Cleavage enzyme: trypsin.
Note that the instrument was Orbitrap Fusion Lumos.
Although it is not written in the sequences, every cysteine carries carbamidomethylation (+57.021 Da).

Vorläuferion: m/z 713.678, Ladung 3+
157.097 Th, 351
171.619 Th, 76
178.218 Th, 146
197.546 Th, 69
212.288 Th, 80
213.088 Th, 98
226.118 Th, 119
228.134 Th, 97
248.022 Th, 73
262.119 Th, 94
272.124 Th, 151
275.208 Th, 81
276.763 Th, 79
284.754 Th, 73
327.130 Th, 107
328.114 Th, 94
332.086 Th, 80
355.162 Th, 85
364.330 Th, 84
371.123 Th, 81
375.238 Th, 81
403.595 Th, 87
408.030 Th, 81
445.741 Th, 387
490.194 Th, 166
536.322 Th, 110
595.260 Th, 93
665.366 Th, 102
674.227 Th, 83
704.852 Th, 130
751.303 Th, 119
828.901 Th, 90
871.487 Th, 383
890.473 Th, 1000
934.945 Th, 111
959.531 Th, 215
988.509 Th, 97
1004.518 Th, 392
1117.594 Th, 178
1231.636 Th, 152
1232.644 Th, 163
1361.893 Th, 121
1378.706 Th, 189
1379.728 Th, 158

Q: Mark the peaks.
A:
| m/z | ion |
|---|---|
| 275.208 | y2 +KK |
| 536.322 | y4 +FN |
| 665.366 | y5 +E |
| 890.473 | y7 +PQ |
| 445.741 | y7(2+) |
| 1004.518 | y8 +N |
| 1117.594 | y9 +I |
| 1231.636 | y10 +N |
| 1378.706 | y11 +F |
| 157.097 | b2 +GV |
| 272.124 | b3 +D |
| 213.088 | int. DP |
| 226.118 | int. PQ |
| 228.134 | int. NI |
| 262.119 | int. FN |
| 327.130 | int. PDN |
| 328.114 | int. DPD |
| 355.162 | int. PQE |
| 490.194 | int. PDNY |
| 751.303 | int. PDNYFN |
| 1232.644 | y10+i |

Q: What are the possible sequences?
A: GVDPDNYFNINPQEFNKK, 99%

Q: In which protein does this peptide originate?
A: Uncharacterized protein (Fjoh_2067, A5FI73), residues 450 to 467.

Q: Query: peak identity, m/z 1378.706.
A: Ion: y11. m/z: 1378.706. Corresponds to the last 11 residues (FNINPQEFNKK), charge 1+.